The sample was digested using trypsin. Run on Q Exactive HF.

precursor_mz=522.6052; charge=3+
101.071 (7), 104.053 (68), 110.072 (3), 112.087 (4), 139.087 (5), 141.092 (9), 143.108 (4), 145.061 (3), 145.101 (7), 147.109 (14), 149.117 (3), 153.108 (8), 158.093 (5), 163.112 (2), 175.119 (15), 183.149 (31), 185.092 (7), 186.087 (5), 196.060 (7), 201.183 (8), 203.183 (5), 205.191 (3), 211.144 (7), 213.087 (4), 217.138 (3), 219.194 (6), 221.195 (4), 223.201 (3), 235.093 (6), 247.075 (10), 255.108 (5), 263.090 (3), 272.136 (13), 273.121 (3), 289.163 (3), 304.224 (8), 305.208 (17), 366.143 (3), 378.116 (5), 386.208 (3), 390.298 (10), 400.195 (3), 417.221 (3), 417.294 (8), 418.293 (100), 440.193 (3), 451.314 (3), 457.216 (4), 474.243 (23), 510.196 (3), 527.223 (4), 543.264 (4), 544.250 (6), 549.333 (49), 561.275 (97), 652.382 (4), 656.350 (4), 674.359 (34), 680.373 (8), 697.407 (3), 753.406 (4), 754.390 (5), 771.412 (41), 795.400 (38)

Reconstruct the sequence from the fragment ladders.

The precursor is at m/z 522.6052, its charge is 3+, and its neutral mass is 1564.794 Da.

The y ladder begins at 19.018 (water plus a proton) and is read from the C-terminus:
y1 175.119: +156.101 = R
y2 289.163: +114.044 = N
y3 417.221: +128.058 = Q
y4 474.243: +57.022 = G
y5 561.275: +87.032 = S
y6 674.359: +113.084 = L/I
y7 771.412: +97.053 = P
Taking the last y ion from MH+ leaves 794.39 = a stretch that the mass alone does not identify

b series, reading in from the N-terminus, initial value a proton (1.007):
b1 418.293: +417.286 = L/I with the terminal +304.21
b2 549.333: +131.040 = M
b3 680.373: +131.040 = M
b4 795.400: +115.027 = D

matched_peptide = [iTRAQ8plex]-LMMDPLSGQNR; calculated_mass = 1564.801 Da. Telling L from I takes more than these masses.

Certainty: secure
Labelled peaks:
175.119: y1
289.163: y2
417.221: y3
474.243: y4
561.275: y5
674.359: y6
771.412: y7
386.208: y7²⁺
418.293: b1
549.333: b2
680.373: b3
795.400: b4
158.093: y1-NH3
272.136: y2-NH3
400.195: y3-NH3
457.216: y4-NH3
543.264: y5-H2O
544.250: y5-NH3
656.350: y6-H2O
753.406: y7-H2O
754.390: y7-NH3
390.298: a1
652.382: a3
145.061: internal SG
183.149: internal PL-CO
185.092: internal DP-CO
186.087: internal GQ
211.144: internal PL
213.087: internal DP
235.093: internal MM-CO
247.075: internal MD
255.108: internal SGQ-H2O
263.090: internal MM
273.121: internal SGQ
378.116: internal MMD
101.071: immonium Q
104.053: immonium M
112.087: immonium R-NH3